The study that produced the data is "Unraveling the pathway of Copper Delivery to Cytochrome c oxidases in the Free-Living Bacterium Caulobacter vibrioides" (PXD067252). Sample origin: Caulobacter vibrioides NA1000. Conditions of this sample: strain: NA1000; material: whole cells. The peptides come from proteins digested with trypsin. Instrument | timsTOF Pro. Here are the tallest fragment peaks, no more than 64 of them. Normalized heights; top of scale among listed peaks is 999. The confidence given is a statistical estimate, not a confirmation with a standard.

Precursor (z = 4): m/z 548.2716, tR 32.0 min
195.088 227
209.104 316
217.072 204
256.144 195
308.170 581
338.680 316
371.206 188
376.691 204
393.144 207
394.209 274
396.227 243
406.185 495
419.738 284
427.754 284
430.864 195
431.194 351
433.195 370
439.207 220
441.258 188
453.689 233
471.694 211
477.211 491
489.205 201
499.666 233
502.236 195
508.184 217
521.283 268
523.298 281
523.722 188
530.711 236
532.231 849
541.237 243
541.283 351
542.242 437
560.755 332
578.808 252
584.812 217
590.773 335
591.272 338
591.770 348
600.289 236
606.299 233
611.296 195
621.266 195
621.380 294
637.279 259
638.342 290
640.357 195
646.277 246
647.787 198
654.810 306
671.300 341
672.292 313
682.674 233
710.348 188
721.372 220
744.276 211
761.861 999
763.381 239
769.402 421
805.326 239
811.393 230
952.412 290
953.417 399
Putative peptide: FNIGHVTIQVESGHGAHAC[Carbamidomethyl]R
Posterior probability: 99%
PTMs: carbamidomethylation on C19
Formula: C93H144N32O28S
Error: +1.1 ppm
Matched intensity: 34%
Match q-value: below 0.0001
Source protein: Cobalt-zinc-cadmium resistance protein czcD (czcD, A0A0H3C394)
Peaks accounted for: 308.170 int IGH | 376.691 b(7)-NH3^2+ | 406.185 y(3) | 433.195 y(8)^2+ | 532.231 y(10)-H2O^2+ | 541.237 y(10)^2+ | 590.773 y(11)^2+ | 591.272 y(11)^2+ isotope | 591.770 y(11)^2+ 2nd isotope | 646.277 y(12)-NH3^2+ | 671.300 y(6) | 761.861 y(14)^2+ | 769.402 b(7) | 811.393 y(15)^2+ | 952.412 y(9)